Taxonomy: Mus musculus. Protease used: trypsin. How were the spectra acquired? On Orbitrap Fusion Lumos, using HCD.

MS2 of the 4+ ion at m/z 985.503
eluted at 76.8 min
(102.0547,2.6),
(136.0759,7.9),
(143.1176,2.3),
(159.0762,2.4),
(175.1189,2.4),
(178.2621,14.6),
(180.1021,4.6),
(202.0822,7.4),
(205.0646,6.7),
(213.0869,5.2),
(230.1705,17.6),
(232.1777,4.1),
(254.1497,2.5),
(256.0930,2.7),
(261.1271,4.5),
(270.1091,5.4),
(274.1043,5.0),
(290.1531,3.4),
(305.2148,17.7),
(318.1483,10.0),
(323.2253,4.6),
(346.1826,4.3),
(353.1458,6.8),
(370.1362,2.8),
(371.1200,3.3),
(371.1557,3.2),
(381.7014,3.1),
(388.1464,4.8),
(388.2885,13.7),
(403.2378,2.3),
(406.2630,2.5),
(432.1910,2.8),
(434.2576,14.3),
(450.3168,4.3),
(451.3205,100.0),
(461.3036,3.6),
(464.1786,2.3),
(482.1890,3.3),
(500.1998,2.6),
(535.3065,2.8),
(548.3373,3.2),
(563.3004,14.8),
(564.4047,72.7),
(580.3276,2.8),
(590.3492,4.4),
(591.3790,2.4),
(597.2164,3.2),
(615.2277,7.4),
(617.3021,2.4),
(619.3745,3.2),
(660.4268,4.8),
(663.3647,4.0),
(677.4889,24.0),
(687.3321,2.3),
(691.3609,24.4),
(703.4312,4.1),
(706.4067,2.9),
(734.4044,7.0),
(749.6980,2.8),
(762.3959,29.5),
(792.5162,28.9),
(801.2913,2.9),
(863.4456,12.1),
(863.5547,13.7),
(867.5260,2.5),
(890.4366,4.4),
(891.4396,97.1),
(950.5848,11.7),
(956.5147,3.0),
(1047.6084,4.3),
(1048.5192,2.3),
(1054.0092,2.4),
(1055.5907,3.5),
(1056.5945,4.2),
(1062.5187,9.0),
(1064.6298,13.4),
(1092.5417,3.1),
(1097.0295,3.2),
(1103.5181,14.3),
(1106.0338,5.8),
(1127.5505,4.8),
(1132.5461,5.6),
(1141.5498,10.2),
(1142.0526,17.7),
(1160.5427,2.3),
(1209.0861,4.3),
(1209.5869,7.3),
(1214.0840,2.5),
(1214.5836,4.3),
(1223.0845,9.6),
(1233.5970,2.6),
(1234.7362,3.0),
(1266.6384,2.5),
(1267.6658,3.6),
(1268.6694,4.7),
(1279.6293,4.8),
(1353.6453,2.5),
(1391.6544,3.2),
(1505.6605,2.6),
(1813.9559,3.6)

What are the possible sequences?
* [TMTpro]-EEQAEPDGTEDADK[TMTpro]SAYLM[Oxidation]GLNSADLLK[TMTpro] [good, 90%]

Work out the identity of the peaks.
451.32	y1
891.44	b5
564.40	y2
762.40	b4
792.52	y4
691.36	b3
677.49	y3
1142.05	b16^2 M+1
305.21	intact tag
563.30	b2
434.26	b1
1103.52	b7
863.55	y5
1064.63	y7
863.45	a5
950.58	y6
1141.55	b16^2
318.15	LM[Oxidation]G internal
1223.08	b17^2
1062.52	b14^2
136.08	imm. Y
615.23	PDGTED internal
202.08	NS internal
734.40	a4
205.06	M[Oxidation]G internal
1106.03	b15^2
1132.55	b16-H2O^2
270.11	PDG internal
213.09	PD internal
274.10	DGT internal
1279.63	b18^2
388.15	NSAD internal
261.13	LM[Oxidation] internal
1047.61	y7-NH3
1214.58	b17-H2O^2 M+1
663.36	a3
1097.03	b15-H2O^2
619.37	ADK[TMTpro] internal
371.16	PDGT internal
548.34	DK[TMTpro] internal
1234.74	y9
706.41	ADK[TMTpro]S internal
432.19	M[Oxidation]GLN internal
535.31	a2
256.09	DGT-H2O internal
500.20	PDGTE internal
1505.66	b11
102.05	imm. E
1214.08	b17-H2O^2
406.26	a1
591.38	K[TMTpro]SA internal
1054.01	b14-NH3^2
159.08	GT internal
1160.54	b8
Probably mixed in: [TMTpro]-GVELPDTPQGLIAEAR (2+), giving y1 175.12, b2 461.30, b3 590.35, b4 703.43, y10 1055.59, y12 1267.67